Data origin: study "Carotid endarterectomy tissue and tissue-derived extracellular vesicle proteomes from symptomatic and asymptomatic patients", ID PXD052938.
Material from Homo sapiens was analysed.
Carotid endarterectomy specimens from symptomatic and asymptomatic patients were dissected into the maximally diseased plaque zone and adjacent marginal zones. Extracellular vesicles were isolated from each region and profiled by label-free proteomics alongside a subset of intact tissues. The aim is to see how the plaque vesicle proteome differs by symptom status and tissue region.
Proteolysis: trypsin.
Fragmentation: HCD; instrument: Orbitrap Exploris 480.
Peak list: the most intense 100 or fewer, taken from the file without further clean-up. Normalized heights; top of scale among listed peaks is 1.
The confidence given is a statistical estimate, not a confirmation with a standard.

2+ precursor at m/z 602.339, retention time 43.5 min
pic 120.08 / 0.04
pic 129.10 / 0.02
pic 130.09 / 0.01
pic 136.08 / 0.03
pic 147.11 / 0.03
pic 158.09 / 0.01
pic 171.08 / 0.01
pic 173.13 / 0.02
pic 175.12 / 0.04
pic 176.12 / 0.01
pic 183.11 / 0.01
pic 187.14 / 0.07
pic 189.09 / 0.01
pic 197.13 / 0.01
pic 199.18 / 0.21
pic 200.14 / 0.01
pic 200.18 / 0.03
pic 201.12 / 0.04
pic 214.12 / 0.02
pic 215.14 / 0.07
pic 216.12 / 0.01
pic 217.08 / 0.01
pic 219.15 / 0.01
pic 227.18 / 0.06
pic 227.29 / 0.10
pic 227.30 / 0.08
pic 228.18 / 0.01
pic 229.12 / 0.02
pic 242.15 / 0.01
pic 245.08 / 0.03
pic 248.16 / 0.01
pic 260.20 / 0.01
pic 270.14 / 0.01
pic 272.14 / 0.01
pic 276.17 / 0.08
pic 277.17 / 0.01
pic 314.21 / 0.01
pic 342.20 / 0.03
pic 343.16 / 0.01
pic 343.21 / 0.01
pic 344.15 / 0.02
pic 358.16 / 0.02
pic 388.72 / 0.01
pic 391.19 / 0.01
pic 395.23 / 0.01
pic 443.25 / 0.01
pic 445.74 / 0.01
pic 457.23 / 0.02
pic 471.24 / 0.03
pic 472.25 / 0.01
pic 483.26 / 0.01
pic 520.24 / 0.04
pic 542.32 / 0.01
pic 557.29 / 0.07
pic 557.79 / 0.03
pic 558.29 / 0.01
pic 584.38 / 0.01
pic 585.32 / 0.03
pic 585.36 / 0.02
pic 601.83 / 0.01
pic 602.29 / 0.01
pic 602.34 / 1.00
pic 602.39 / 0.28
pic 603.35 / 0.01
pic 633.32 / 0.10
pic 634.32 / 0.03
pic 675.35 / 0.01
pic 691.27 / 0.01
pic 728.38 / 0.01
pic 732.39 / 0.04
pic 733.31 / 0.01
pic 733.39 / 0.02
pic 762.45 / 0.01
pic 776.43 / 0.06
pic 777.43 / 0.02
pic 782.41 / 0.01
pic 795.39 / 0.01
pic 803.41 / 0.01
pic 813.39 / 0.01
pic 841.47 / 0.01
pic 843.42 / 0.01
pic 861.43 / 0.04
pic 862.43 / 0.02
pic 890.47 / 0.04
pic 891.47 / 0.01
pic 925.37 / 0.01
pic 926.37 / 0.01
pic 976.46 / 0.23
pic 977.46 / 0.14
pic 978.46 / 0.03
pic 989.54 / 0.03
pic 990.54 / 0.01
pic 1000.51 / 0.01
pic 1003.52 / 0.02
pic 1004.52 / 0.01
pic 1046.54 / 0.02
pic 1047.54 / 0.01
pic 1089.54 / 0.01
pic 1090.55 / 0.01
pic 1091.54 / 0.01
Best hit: TLVNPANVTFK
How sure: 99%
Runners-up: none found
Monoisotopic mass: 1202.6659 Da
Intensity explained: 12%
Bonds covered: 5 of 10
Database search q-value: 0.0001
Protein match: Acyl-protein thioesterase 1 (LYPLA1, O75608)
Organism: Homo sapiens
Observed mass: 1202.663 Da
What each peak is: 187.14 = a2 | 215.14 = b2 | 776.43 = y7 | 120.08 = Imm-F | 890.47 = y8 | 989.54 = y9 | 147.11 = y1 | 129.10 = y1-H2O | 777.43 = y7 iso1 | 388.72 = y7(2+) | 314.21 = b3 | 891.47 = y8 iso1 | 130.09 = y1-NH3 | 990.54 = y9 iso1 | 197.13 = b2-H2O | 445.74 = y8(2+) | 395.23 = y3
Likely also present: LIDEVIEDTR (2+, m/z 601.82): 175.12 = y1 | 227.18 = b2 | 276.17 = y2 | 342.20 = b3 | 391.19 = y3 | 471.24 = b4 | 520.24 = y4 | 633.32 = y5 | 732.39 = y6 | 861.43 = y7 | 976.46 = y8 | 1089.54 = y9